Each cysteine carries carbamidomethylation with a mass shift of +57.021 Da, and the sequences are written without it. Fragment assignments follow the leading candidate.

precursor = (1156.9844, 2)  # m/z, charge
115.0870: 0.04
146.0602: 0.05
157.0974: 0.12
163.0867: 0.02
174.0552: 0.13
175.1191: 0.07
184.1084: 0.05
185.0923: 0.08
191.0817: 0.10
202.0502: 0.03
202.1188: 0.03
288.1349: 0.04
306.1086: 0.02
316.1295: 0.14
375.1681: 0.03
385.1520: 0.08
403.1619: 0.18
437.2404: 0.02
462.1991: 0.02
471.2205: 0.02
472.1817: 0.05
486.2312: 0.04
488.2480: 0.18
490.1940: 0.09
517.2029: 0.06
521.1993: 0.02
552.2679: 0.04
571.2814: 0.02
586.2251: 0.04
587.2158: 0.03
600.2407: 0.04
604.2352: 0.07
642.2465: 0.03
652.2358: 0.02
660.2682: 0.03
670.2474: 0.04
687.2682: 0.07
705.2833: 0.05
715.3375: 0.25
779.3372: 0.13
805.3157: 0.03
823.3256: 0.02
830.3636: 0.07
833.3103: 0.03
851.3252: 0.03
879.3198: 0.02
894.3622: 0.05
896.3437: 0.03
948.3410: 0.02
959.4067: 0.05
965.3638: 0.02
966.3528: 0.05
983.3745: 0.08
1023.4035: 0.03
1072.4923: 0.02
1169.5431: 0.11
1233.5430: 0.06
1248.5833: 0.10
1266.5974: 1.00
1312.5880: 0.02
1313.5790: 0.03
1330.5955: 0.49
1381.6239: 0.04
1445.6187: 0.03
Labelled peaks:
a2 157.0974
y1 175.1191
b2 185.0923
internal-PW[Dioxidation]-28 288.1349
internal-W[Dioxidation]S 306.1086
internal-PW[Dioxidation] 316.1295
a3 375.1681
b3-18 385.1520
b3 403.1619
internal-PPLE 437.2404
a4 462.1991
y4-17 471.2205
b4-18 472.1817
y4 488.2480
b4 490.1940
internal-PW[Dioxidation]SN 517.2029
internal-W[Dioxidation]SNT 521.1993
internal-PPLED 552.2679
y5-64 571.2814
b5-18 586.2251
b5-17 587.2158
b5 604.2352
b6-18 687.2682
b6 705.2833
y7-64 715.3375
y7 779.3372
y8-64 830.3636
b7-17 851.3252
y8 894.3622
y9-64 959.4067
b8-18 965.3638
b8-17 966.3528
b8 983.3745
y9 1023.4035
y10-64 1072.4923
y11-64 1169.5431
y11 1233.5430
y12-64 1266.5974
y12-18 1312.5880
y12-17 1313.5790
y12 1330.5955
y13-64 1381.6239
y13 1445.6187
Candidates: {"SPW[Dioxidation]SNTYDPPLEDGSM[Oxidation]PSER": "highly likely"}
Modified residues: dioxidation on W3 and oxidation on M16 | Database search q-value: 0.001

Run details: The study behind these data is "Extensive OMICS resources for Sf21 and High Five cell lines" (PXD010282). Organisms in this study: Spodoptera frugiperda and Trichoplusia ni. The sample: strain: Sf21; material: cells; extract: tryptic peptides, high pH reversed-phase prefractionated; method: MaxQuant Andromeda peak list, HCD FTMS. Protein cleavage by trypsin. Fragment m/z values are singly charged equivalents where a charge could be assigned, and as recorded otherwise.